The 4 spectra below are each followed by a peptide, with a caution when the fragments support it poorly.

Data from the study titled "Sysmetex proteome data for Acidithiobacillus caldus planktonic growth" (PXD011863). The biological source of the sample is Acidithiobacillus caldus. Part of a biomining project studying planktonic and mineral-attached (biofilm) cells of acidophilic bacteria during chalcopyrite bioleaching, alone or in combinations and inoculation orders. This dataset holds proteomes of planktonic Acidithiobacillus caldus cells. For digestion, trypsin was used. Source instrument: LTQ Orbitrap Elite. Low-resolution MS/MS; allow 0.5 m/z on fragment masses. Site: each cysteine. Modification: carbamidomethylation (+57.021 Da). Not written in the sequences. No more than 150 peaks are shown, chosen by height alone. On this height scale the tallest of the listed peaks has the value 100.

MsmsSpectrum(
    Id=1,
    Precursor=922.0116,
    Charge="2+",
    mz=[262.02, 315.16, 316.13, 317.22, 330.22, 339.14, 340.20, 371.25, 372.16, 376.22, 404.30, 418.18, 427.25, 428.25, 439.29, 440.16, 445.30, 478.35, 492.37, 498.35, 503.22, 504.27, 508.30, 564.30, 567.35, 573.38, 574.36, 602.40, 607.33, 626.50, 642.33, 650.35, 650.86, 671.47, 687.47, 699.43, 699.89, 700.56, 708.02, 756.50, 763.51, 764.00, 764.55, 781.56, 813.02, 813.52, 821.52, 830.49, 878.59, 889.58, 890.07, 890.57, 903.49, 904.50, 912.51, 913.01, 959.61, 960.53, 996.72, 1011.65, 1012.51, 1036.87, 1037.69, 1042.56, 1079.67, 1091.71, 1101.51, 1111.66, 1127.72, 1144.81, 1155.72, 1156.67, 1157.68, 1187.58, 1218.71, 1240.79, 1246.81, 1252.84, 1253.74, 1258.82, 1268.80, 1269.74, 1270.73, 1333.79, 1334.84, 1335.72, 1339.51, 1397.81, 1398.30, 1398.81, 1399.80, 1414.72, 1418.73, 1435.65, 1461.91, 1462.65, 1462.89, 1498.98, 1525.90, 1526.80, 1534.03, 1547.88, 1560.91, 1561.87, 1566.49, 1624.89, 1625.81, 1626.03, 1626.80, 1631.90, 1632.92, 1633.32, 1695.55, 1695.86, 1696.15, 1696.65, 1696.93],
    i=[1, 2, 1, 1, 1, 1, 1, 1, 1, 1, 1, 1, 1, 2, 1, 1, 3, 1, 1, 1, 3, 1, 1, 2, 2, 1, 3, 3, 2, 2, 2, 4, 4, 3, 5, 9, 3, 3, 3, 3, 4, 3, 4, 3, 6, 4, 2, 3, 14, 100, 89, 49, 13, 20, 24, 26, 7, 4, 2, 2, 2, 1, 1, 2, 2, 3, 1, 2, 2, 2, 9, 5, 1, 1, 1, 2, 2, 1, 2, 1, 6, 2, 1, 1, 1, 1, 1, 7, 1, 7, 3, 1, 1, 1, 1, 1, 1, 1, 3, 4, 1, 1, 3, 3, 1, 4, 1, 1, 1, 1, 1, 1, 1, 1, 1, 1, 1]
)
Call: ISNIRDM(+15.99)LPVLEQVAK via the M+1 peak
Confidence: 95%
Alternative assignments: none
Monoisotopic mass: 1841.0081 Da
Protein's organism: Acidithiobacillus caldus
What each peak is:
445.30	y4
574.36	y5
687.47	y6
996.72	y9
708.02	y12^2+
821.52	y14^2+
315.16	b3
699.43	b6
959.61	b8
1155.72	b10
1268.80	b11
1525.90	b13
763.51	b13^2+
567.35	b5-NH3
671.47	a6
1127.72	a10
912.51	precursor-H2O^2+
960.53	b8 isotope
1156.67	b10 isotope
1269.74	b11 isotope

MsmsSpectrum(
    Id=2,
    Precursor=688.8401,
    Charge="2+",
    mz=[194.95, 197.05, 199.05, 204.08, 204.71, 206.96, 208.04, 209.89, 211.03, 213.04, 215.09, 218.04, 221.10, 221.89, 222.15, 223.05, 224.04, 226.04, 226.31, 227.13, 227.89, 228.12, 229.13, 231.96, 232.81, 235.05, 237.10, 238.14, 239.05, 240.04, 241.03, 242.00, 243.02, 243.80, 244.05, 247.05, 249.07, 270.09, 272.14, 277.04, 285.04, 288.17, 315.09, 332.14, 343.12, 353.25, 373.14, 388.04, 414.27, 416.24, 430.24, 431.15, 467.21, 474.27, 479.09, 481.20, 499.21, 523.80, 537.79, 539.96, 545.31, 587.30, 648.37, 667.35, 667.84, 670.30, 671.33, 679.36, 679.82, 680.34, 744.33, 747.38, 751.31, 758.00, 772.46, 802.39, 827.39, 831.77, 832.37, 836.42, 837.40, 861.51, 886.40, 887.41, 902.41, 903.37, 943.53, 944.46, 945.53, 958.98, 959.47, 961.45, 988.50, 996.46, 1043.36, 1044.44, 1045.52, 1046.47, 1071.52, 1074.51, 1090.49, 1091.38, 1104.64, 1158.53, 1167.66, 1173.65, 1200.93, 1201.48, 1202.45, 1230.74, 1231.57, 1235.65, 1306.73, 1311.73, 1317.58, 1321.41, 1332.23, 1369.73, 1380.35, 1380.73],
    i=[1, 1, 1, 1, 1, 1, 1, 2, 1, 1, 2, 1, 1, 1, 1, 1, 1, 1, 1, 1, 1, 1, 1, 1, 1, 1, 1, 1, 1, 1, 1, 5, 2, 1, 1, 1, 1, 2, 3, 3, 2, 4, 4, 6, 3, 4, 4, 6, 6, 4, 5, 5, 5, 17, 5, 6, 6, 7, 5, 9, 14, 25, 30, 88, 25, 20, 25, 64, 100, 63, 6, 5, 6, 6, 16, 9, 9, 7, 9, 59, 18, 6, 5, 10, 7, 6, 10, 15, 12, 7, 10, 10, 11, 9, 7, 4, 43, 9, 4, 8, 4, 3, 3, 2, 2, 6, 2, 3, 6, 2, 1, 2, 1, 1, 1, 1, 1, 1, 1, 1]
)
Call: (+43.01)-CKGTDVQAWIR
Confidence: 90%
Alternative assignments: none
Monoisotopic mass: 1375.6667 Da
Protein's organism: Gallus gallus
What each peak is:
288.17	y2
474.27	y3
545.31	y4
772.46	y6
887.41	y7
988.50	y8
1045.52	y9
1173.65	y10
332.14	b2
832.37	b7
903.37	b8
1202.45	b10
315.09	b2-NH3
886.40	b8-NH3
1071.52	b9-H2O
587.30	y10^2+ or b5-H2O
679.82	precursor-H2O^2+
1046.47	y9 isotope

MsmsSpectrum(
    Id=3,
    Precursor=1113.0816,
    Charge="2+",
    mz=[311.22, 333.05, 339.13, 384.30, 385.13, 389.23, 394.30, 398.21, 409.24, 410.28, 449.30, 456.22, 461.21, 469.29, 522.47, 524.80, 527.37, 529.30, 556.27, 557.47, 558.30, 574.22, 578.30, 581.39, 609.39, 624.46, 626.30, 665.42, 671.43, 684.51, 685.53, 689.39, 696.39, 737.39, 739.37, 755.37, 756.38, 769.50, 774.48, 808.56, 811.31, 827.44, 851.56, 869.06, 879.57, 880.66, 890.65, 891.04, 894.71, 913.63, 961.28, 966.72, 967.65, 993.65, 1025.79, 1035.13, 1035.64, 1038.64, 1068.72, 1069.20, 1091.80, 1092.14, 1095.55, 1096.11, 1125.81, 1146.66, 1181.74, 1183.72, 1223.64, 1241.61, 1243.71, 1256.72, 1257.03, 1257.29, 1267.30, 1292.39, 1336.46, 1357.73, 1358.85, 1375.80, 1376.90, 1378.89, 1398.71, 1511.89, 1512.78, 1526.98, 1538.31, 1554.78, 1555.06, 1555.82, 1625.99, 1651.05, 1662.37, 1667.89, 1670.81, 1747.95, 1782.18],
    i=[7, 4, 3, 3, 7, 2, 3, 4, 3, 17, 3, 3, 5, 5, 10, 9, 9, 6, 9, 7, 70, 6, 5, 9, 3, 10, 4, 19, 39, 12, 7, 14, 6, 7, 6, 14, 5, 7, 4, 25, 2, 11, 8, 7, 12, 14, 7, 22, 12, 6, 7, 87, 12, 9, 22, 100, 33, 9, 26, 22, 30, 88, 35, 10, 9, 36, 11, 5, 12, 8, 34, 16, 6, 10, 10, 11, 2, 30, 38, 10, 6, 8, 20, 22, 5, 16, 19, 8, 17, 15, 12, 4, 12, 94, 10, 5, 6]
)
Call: (+43.01)-IATVQQAIDYISAHLPKQDA
Confidence: 90%
Alternative assignments: none
Monoisotopic mass: 2224.1488 Da
Protein's organism: Acidithiobacillus caldus
What each peak is:
333.05	y3
461.21	y4
558.30	y5
671.43	y6
808.56	y7
879.57	y8
966.72	y9
1357.73	y12
1035.13	y19^2+
556.27	b5
684.51	b6
755.37	b7
1146.66	b10
1555.06	b14
1667.89	b15
1068.72	b19^2+
311.22	b3-H2O
410.28	b4-H2O
737.39	b7-H2O
851.56	b8-NH3
1241.61	b11-H2O
1651.05	b15-NH3
1747.95	b16-NH3
685.53	b6 isotope
756.38	b7 isotope
967.65	y9 isotope

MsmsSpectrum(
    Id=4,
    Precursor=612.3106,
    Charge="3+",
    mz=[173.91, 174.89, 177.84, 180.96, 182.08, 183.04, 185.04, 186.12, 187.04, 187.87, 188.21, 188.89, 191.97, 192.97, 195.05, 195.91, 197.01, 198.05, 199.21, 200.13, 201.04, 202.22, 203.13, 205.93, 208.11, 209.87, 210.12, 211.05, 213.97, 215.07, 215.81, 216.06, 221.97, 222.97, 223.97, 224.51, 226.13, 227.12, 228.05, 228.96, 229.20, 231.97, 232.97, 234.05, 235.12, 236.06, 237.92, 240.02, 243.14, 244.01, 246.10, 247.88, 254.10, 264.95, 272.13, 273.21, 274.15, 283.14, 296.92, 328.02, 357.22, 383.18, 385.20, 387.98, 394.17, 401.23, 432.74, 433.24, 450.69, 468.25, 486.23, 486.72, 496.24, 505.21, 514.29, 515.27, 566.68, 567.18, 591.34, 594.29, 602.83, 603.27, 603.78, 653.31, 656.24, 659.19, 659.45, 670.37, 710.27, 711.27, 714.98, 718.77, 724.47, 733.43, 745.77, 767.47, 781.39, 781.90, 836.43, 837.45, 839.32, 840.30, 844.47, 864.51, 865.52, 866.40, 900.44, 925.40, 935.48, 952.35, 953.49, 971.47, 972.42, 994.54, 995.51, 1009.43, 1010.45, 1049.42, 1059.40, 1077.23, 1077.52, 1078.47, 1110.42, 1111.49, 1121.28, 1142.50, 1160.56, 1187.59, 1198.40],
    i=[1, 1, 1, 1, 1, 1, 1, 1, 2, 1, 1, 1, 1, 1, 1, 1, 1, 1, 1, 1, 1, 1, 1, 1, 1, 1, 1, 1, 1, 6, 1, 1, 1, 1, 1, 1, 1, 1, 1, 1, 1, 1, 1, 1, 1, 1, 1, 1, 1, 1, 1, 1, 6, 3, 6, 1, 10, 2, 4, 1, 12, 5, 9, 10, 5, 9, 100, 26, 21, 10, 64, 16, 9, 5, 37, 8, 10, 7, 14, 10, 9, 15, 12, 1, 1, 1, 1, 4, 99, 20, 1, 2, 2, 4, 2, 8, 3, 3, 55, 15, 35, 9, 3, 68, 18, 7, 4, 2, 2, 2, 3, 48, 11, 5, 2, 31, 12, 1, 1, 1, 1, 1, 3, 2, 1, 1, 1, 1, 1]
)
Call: none found